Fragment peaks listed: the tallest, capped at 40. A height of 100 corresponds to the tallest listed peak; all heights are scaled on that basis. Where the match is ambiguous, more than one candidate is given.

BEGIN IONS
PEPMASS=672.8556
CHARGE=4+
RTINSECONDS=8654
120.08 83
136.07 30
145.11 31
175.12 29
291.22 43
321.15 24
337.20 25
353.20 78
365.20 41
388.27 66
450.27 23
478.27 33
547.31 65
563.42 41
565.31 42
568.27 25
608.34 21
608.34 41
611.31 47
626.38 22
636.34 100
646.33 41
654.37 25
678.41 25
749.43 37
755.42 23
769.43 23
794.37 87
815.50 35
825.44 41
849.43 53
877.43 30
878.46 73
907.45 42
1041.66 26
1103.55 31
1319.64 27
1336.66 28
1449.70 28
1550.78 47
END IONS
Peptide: [iTRAQ4plex]-HAPWIEIFTLDTGRLPEETYR 99%
Calculated monoisotopic mass: 2687.3829 Da | Share of listed intensity explained: 54% | Protein match: Adenosine 5'-phosphosulfate reductase (cysH, A0A2W1KFD8) | Protein positions: 45-65
Identified fragments: 175.12 [y(1)]; 568.27 [y(4)]; 794.37 [y(6)]; 907.45 [y(7)]; 611.31 [y(10) 2+]; 1336.66 [y(11)]; 1550.78 [y(13)]; 849.43 [y(14) 2+]; 353.20 [b(2)]; 636.34 [b(4)]; 749.43 [b(5)]; 878.46 [b(6)]; 321.15 [y(2)-NH3]; 1103.55 [y(9)-NH3]; 1319.64 [y(11)-NH3]; 608.34 [a(4)]; 120.08 [imm F]; 136.07 [imm Y]

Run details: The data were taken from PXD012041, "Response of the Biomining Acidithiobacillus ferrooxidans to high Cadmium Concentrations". The sample is from Acidithiobacillus ferrooxidans ATCC 53993. Sample conditions: strain: ATCC 53993; material: cells; itraq mix: control (114), adapted to 100 mM CdSO4 (115), 60 min shock in 75 mM CdSO4 (116). The protein sample was treated with trypsin for digestion. The mass spectrometer used for acquisition was TripleTOF 5600.